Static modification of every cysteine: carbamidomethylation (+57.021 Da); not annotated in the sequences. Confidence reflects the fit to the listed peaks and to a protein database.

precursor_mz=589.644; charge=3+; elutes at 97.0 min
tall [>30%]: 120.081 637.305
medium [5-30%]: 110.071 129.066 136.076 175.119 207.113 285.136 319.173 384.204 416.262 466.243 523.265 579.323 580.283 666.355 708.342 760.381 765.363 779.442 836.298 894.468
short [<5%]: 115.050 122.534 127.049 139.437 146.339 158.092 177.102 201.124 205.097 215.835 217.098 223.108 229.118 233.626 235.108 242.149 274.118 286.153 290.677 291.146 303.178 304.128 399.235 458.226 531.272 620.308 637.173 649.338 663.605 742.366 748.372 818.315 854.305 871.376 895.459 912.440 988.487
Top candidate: FVHFTQLDLSYLQR (confidence 99%)
Chemical formula: C83H123N21O22; Monoisotopic mass: 1765.9152 Da; Share of listed intensity explained: 53%; Cleavages seen: 10 of 13; Source protein: Alpha-1,3-mannosyl-glycoprotein 2-beta-N-acetylglucosaminyltransferase (MGAT1, P26572); Position in protein: 338-351; Organism: Homo sapiens; Order taken from the database: F1-H3, T5-Q6
Fragment annotation:
immonium F	120.08
y5	666.36
immonium Y	136.08
y1	175.12
y4	579.32
b3	384.20
y6	779.44
immonium H	110.07
y7	894.47
y3	416.26
b6	760.38
internal HF	285.14
y2	303.18
y2-NH3	286.15
b8	988.49
b6-H2O	742.37
internal LS	201.12
y5-NH3	649.34
y1-NH3	158.09
internal TQLD	458.23
internal LD	229.12
b4	531.27
internal QL	242.15
y3-NH3	399.24

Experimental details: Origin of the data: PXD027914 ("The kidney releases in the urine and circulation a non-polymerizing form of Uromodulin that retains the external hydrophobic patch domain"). Biological source: Homo sapiens. Sample details: material: urine; method: Orbitrap Exploris 480, FAIMS 3 compensation voltages, 180 min gradient. The enzyme used for digestion was trypsin. Fragmentation: HCD.